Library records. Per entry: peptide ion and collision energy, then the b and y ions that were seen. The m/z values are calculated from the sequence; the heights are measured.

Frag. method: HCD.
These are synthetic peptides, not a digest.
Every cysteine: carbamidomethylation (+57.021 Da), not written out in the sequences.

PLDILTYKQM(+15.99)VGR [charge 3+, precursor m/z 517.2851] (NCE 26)
1. 1111.593=1 <y9>
2. 998.509=3 <y8>
3. 944.545=1 <b8>
4. 897.461=3 <y7>
5. 816.450=1 <b7>
6. 734.398=5 <y6>
7. 726.898=44 <y12^2>
8. 670.356=100 <y11^2>
9. 653.387=2 <b6>
10. 612.842=18 <y10^2>
11. 610.323=1 <b10^2>
12. 606.303=12 <y5>
13. 556.300=29 <y9^2>
14. 552.339=4 <b5>
15. 536.805=1 <b9^2>
16. 499.758=19 <y8^2>
17. 478.244=4 <y4>
18. 449.234=6 <y7^2>
19. 439.255=8 <b4>
20. 367.703=4 <y6^2>
21. 331.209=2 <y3>
22. 326.171=16 <b3>
23. 303.655=2 <y5^2>
24. 232.140=2 <y2>
25. 211.144=17 <b2>
26. 175.119=1 <y1>

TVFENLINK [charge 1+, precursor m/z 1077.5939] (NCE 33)
1. 877.478=28 <y7>
2. 817.445=7 <b7>
3. 730.409=15 <y6>
4. 704.361=100 <b6>
5. 601.367=29 <y5>
6. 591.277=49 <b5>
7. 487.324=34 <y4>
8. 477.234=26 <b4>
9. 374.240=41 <y3>
10. 348.192=28 <b3>
11. 261.156=51 <y2>
12. 201.123=29 <b2>
13. 147.113=7 <y1>

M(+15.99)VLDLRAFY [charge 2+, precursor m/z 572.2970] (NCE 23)
1. 996.551=5 <y8>
2. 962.513=17 <b8>
3. 897.483=100 <y7>
4. 815.444=14 <b7>
5. 784.399=52 <y6>
6. 744.407=5 <b6>
7. 669.372=20 <y5>
8. 588.306=3 <b5>
9. 556.288=11 <y4>
10. 481.760=31 <b8^2>
11. 475.222=12 <b4>
12. 449.245=2 <y7^2>
13. 408.226=5 <b7^2>
14. 400.187=3 <y3>
15. 360.195=26 <b3>
16. 329.150=10 <y2>
17. 247.111=49 <b2>
18. 182.081=18 <y1>

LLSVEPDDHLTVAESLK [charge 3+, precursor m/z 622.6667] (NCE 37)
1. 1453.717=3 <y13>
2. 1324.674=29 <y12>
3. 1227.622=5 <y11>
4. 1112.595=7 <y10>
5. 997.568=14 <y9>
6. 876.954=1 <y16^2>
7. 860.509=26 <y8>
8. 820.412=13 <y15^2>
9. 776.896=3 <y14^2>
10. 747.425=42 <y7>
11. 727.362=7 <y13^2>
12. 662.841=100 <y12^2>
13. 646.377=11 <y6>
14. 614.314=7 <y11^2>
15. 556.801=13 <y10^2>
16. 547.309=21 <y5>
17. 499.287=10 <y9^2>
18. 476.271=10 <y4>
19. 347.229=24 <y3>
20. 314.207=9 <b3>
21. 260.197=13 <y2>
22. 227.175=36 <b2>
23. 147.113=27 <y1>

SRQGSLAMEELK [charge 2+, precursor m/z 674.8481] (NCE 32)
1. 1202.583=24 <b11>
2. 1105.556=4 <y10>
3. 1089.499=100 <b10>
4. 977.497=6 <y9>
5. 960.457=41 <b9>
6. 920.476=2 <y8>
7. 833.444=2 <y7>
8. 831.414=29 <b8>
9. 720.360=5 <y6>
10. 700.374=35 <b7>
11. 649.323=7 <y5>
12. 631.332=1 <y11^2>
13. 629.337=9 <b6>
14. 601.795=1 <b11^2>
15. 553.282=1 <y10^2>
16. 545.253=8 <b10^2>
17. 518.282=8 <y4>
18. 516.253=2 <b5>
19. 480.732=11 <b9^2>
20. 429.220=2 <b4>
21. 416.211=6 <b8^2>
22. 389.239=10 <y3>
23. 350.690=7 <b7^2>
24. 315.172=1 <b6^2>
25. 260.197=51 <y2>
26. 244.140=7 <b2>
27. 147.113=51 <y1>

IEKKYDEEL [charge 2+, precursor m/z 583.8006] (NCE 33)
1. 1053.510=36 <y8>
2. 1035.499=29 <b8>
3. 924.467=60 <y7>
4. 906.457=26 <b7>
5. 796.372=24 <y6>
6. 777.414=14 <b6>
7. 668.277=4 <y5>
8. 662.387=10 <b5>
9. 527.259=22 <y8^2>
10. 518.253=44 <b8^2>
11. 505.214=1 <y4>
12. 499.324=7 <b4>
13. 462.737=10 <y7^2>
14. 453.732=8 <b7^2>
15. 390.187=3 <y3>
16. 389.211=8 <b6^2>
17. 371.229=3 <b3>
18. 261.145=6 <y2>
19. 243.134=100 <b2>
20. 132.102=45 <y1>

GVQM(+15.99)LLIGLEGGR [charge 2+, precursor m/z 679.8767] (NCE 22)
1. 1202.656=1 <y11>
2. 1184.634=1 <b12>
3. 1127.613=1 <b11>
4. 1074.598=11 <y10>
5. 1070.591=4 <b10>
6. 941.549=7 <b9>
7. 927.562=11 <y9>
8. 828.465=5 <b8>
9. 814.478=32 <y8>
10. 771.443=35 <b7>
11. 701.394=50 <y7>
12. 658.359=34 <b6>
13. 651.366=1 <y12^2>
14. 601.832=52 <y11^2>
15. 588.310=100 <y6>
16. 545.275=24 <b5>
17. 537.802=2 <y10^2>
18. 531.289=12 <y5>
19. 432.191=12 <b4>
20. 418.204=21 <y4>
21. 289.162=17 <y3>
22. 285.156=13 <b3>
23. 232.140=3 <y2>
24. 175.119=2 <y1>
25. 157.097=5 <b2>

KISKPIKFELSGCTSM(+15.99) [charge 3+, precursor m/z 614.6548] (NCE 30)
1. 1271.772=1 <b11>
2. 1184.740=2 <b10>
3. 1071.656=2 <b9>
4. 942.614=1 <b8>
5. 857.431=1 <y15^2>
6. 838.956=14 <b15^2>
7. 795.440=15 <b14^2>
8. 744.916=13 <b13^2>
9. 667.450=6 <b6>
10. 664.900=9 <b12^2>
11. 658.217=1 <y6>
12. 636.390=6 <b11^2>
13. 592.874=6 <b10^2>
14. 554.366=1 <b5>
15. 536.332=6 <b9^2>
16. 514.164=1 <y4>
17. 471.810=2 <b8^2>
18. 457.313=12 <b4>
19. 398.276=4 <b7^2>
20. 354.133=6 <y3>
21. 329.218=4 <b3>
22. 253.085=50 <y2>
23. 242.186=6 <b2>
24. 166.053=100 <y1>

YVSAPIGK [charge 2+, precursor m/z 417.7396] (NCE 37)
1. 688.366=4 <b7>
2. 671.409=8 <y7>
3. 572.340=29 <y6>
4. 485.308=12 <y5>
5. 414.271=100 <y4>
6. 317.218=14 <y3>
7. 263.139=8 <b2>
8. 204.134=71 <y2>
9. 147.113=15 <y1>

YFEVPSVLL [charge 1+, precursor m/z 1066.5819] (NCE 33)
1. 822.403=3 <b7>
2. 723.335=7 <b6>
3. 627.408=3 <y6>
4. 539.250=14 <b4>
5. 528.339=49 <y5>
6. 440.182=97 <b3>
7. 431.286=2 <y4>
8. 344.254=5 <y3>
9. 311.139=100 <b2>
10. 245.186=10 <y2>

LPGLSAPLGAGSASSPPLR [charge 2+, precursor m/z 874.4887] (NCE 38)
1. 1634.886=1 <y18>
2. 1537.833=10 <y17>
3. 1480.812=2 <y16>
4. 1367.728=27 <y15>
5. 1280.696=17 <y14>
6. 1209.659=100 <y13>
7. 1179.637=3 <b14>
8. 1112.606=11 <y12>
9. 999.522=32 <y11>
10. 942.500=10 <y10>
11. 871.463=19 <y9>
12. 817.947=1 <y18^2>
13. 814.442=6 <y8>
14. 806.477=1 <b9>
15. 749.456=1 <b8>
16. 727.410=6 <y7>
17. 656.373=7 <y6>
18. 640.852=1 <y14^2>
19. 636.372=1 <b7>
20. 605.333=5 <y13^2>
21. 569.341=8 <y5>
22. 556.807=1 <y12^2>
23. 539.319=5 <b6>
24. 482.309=36 <y4>
25. 468.282=5 <b5>
26. 385.256=4 <y3>
27. 381.250=6 <b4>
28. 288.203=1 <y2>
29. 268.166=83 <b3>
30. 211.144=20 <b2>
31. 175.119=13 <y1>

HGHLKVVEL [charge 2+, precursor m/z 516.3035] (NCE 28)
1. 900.505=8 <b8>
2. 837.519=29 <y7>
3. 771.462=56 <b7>
4. 700.460=11 <y6>
5. 672.394=31 <b6>
6. 587.376=11 <y5>
7. 573.326=27 <b5>
8. 459.281=3 <y4>
9. 450.756=100 <b8^2>
10. 447.774=20 <y8^2>
11. 445.231=30 <b4>
12. 419.263=7 <y7^2>
13. 386.235=68 <b7^2>
14. 360.213=10 <y3>
15. 336.701=41 <b6^2>
16. 332.147=15 <b3>
17. 287.166=15 <b5^2>
18. 261.145=25 <y2>
19. 195.088=54 <b2>
20. 132.102=23 <y1>

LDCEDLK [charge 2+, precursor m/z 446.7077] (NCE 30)
1. 779.324=100 <y6>
2. 664.297=58 <y5>
3. 633.218=7 <b5>
4. 518.192=4 <b4>
5. 504.266=9 <y4>
6. 389.149=4 <b3>
7. 375.224=10 <y3>
8. 332.652=2 <y5^2>
9. 260.197=38 <y2>
10. 229.118=17 <b2>
11. 147.113=13 <y1>